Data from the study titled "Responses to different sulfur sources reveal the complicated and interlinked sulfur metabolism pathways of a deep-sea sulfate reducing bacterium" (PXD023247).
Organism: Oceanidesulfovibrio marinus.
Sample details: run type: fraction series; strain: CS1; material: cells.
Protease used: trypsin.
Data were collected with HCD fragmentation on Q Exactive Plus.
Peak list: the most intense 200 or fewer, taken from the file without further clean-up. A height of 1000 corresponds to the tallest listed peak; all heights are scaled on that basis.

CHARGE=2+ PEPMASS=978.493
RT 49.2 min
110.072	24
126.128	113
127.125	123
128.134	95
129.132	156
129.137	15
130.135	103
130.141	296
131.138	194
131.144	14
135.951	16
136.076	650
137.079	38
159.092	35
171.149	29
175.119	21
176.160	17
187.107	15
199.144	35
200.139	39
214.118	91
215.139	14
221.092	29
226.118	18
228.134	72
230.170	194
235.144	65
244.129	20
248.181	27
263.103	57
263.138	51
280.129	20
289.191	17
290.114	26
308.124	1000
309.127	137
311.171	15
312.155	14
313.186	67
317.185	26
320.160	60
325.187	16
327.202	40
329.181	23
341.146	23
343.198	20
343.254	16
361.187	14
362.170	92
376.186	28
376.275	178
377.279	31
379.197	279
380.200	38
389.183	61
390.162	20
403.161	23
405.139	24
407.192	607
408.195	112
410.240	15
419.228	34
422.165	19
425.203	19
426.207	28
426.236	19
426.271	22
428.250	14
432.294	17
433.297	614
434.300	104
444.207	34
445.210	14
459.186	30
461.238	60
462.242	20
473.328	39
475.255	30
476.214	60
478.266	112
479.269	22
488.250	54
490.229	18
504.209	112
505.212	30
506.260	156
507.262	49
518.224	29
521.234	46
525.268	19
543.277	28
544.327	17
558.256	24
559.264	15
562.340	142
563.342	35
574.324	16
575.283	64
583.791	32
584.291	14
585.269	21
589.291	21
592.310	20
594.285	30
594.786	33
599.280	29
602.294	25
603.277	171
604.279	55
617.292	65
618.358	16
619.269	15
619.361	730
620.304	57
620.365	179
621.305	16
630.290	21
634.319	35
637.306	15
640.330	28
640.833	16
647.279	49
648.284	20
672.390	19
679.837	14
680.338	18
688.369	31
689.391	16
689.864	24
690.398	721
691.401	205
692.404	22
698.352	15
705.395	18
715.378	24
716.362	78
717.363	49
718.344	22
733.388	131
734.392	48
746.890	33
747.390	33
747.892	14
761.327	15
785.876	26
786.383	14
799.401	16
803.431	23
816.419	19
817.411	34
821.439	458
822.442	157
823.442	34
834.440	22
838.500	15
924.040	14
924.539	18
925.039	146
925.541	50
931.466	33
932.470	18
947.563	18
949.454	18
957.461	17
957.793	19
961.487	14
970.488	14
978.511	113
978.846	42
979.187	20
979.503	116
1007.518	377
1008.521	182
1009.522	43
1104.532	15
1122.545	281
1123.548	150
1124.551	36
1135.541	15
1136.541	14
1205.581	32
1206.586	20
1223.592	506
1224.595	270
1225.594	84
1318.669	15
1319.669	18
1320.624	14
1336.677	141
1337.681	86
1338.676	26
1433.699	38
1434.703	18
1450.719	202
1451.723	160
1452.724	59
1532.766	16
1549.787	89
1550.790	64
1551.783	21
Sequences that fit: {"SGYVVNLTDWMAGEGK(tmt)": "99%"}
Modified residues: a TMT 6/10/11-plex tag on K16; Chemical formula: C84[13C]4H135N20[15N]O27S; Cleavages seen: 13 of 15; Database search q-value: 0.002; Measured neutral mass: 1954.971 Da; Stretches of unproven order: S1-Y3
Marked peaks: 376.275 y1; 433.297 y2; 562.340 y3; 619.361 y4; 690.398 y5; 821.439 y6; 1007.518 y7; 1122.545 y8; 1223.592 y9; 1336.677 y10; 1450.719 y11; 1549.787 y12; 308.124 b3; 407.192 b4; 506.260 b5; 620.304 b6; 733.388 b7; 834.440 b8; 949.454 b9; 1135.541 b10; 544.327 y3-H2O; 672.390 y5-H2O; 803.431 y6-H2O; 1104.532 y8-H2O; 1205.581 y9-H2O; 1318.669 y10-H2O; 1433.699 y11-NH3; 1532.766 y12-NH3; 290.114 b3-H2O; 389.183 b4-H2O; 488.250 b5-H2O; 602.294 b6-H2O; 603.277 b6-NH3; 715.378 b7-H2O; 716.362 b7-NH3; 816.419 b8-H2O; 817.411 b8-NH3; 280.129 a3; 379.197 a4; 478.266 a5; 592.310 a6; 705.395 a7; 171.149 int. VV-CO; 199.144 int. VV; 200.139 int. NL-CO; 214.118 int. VN; 215.139 int. LT; 221.092 int. GY; 228.134 int. NL; 235.144 int. YV-CO; 263.138 int. YV; 311.171 int. NLT-H2O; 313.186 int. VVN; 320.160 int. GYV; 327.202 int. VNL; 329.181 int. NLT; 403.161 int. TDW; 419.228 int. GYVV; 426.271 int. VVNL; 428.250 int. VNLT; 444.207 int. NLTD; 136.076 immonium Y; 159.092 immonium W; 230.170 whole tag; 126.128 reporter; 127.125 reporter; 128.134 reporter; 129.132 reporter; 129.137 reporter; 130.135 reporter; 130.141 reporter; 131.138 reporter; 131.144 reporter; 137.079 immonium Y iso1; 309.127 b3 iso1; 377.279 y1 iso1; 380.200 a4 iso1; 408.195 b4 iso1; 434.300 y2 iso1; 445.210 int. NLTD iso1; 479.269 a5 iso1; 507.262 b5 iso1; 563.342 y3 iso1; 604.279 b6-NH3 iso1; 620.365 y4 iso1; 621.305 b6 iso1; 691.401 y5 iso1; 692.404 y5 iso2; 717.363 b7-NH3 iso1; 734.392 b7 iso1; 822.442 y6 iso1; 823.442 y6 iso2; 1008.521 y7 iso1; 1009.522 y7 iso2; 1123.548 y8 iso1; 1124.551 y8 iso2; 1136.541 b10 iso1; 1206.586 y9-H2O iso1; 1224.595 y9 iso1; 1225.594 y9 iso2; 1319.669 y10-H2O iso1; 1337.681 y10 iso1; 1338.676 y10 iso2; 1434.703 y11-NH3 iso1; 1451.723 y11 iso1; 1452.724 y11 iso2; 1550.790 y12 iso1; 1551.783 y12 iso2